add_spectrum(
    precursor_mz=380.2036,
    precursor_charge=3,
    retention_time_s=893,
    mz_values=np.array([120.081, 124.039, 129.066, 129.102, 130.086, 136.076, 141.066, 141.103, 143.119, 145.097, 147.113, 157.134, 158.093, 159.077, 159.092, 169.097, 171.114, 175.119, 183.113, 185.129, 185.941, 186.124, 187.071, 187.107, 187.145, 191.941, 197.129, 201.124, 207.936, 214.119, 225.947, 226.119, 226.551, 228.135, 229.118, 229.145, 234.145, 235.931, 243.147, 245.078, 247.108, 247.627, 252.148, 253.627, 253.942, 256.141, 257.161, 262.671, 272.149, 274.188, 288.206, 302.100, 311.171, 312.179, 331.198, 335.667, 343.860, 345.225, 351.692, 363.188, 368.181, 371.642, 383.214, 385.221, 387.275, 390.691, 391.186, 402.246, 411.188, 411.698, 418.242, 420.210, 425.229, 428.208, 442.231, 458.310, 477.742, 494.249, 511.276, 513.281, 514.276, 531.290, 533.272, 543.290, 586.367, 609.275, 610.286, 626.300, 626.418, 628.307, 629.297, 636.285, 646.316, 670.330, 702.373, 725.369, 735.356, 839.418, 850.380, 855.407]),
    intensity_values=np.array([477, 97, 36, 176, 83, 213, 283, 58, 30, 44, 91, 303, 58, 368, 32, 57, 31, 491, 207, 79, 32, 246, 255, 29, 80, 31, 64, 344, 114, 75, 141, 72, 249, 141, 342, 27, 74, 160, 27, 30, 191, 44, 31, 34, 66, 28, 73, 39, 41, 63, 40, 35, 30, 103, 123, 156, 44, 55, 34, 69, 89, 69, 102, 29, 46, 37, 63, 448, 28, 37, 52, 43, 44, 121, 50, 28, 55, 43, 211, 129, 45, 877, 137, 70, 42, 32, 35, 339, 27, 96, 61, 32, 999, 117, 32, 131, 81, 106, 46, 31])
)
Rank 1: ALVGQHDSVGR - 85% / ALVGQHDSGVR - 5%
Modified residues: none
Chemical formula: C47H79N17O16
Share of listed intensity explained: 14%
Bonds covered: 6 of 10
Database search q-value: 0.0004
Source protein: Uncharacterized protein (FOMPIDRAFT_1051110, S8FKN9)
Precursor neutral mass: 1137.589 Da
Peak annotations (first sequence): 157.134 a_2, 158.093 y_1-NH3, 175.119 y_1, 185.129 b_2, 335.667 y_6++, 390.691 y_7-H2O++, 391.186 y_7-NH3++, 418.242 y_4, 428.208 y_8++, 477.742 y_9++, 533.272 y_5, 670.330 y_6, 855.407 y_8
Likely co-fragmented peptide: GEINVDQAHR, charge 3, m/z 380.19; its peaks: 187.071 b_2, 312.179 y_2, 383.214 y_3, 511.276 y_4, 626.300 y_5, 725.369 y_6, 839.418 y_7

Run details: Sample origin: Fomitopsis pinicola. The digest was prepared with trypsin. The data come from Orbitrap Exploris 480.